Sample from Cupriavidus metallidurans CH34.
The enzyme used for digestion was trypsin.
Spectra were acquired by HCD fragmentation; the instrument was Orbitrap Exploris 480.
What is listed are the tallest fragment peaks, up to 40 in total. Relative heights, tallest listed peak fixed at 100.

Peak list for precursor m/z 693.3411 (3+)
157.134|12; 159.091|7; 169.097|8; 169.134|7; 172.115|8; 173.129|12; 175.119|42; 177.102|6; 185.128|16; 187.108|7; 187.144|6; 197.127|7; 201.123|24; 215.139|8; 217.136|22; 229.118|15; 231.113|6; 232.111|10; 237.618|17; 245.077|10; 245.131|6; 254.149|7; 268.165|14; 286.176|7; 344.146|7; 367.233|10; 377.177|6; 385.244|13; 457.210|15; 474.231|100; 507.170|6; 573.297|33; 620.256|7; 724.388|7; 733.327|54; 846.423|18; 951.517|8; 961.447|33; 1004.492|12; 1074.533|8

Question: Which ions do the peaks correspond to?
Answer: 157.134 is a2; 169.134 is int(VP-CO); 173.129 is int(TV-CO); 175.119 is y1; 185.128 is b2; 197.127 is int(VP); 201.123 is int(TV); 229.118 is int(LD); 237.618 is y4++; 245.077 is int(DE); 268.165 is b3-H2O; 286.176 is b3; 344.146 is int(DID); 367.233 is b4-H2O; 377.177 is y3; 385.244 is b4; 457.210 is y4-NH3; 474.231 is y4; 507.170 is int(DEFD); 573.297 is y5; 724.388 is b7-H2O; 733.327 is y6; 846.423 is y7; 961.447 is y8; 1004.492 is b9; 1074.533 is y9

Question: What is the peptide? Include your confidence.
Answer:
#1 IATVLDEFDIDLC(cam)VPSDR, 0.99

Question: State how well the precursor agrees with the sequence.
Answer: Theoretical m/z = 693.3419, thus error = -1.1 ppm.

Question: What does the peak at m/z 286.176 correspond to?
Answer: The peak at m/z 286.176 is b3: the first 3 residues (IAT), charge 1+.

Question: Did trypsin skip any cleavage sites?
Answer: Zero.

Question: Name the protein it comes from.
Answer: Phosphoheptose isomerase (yraO, Q1LHS5), residues 151 to 168.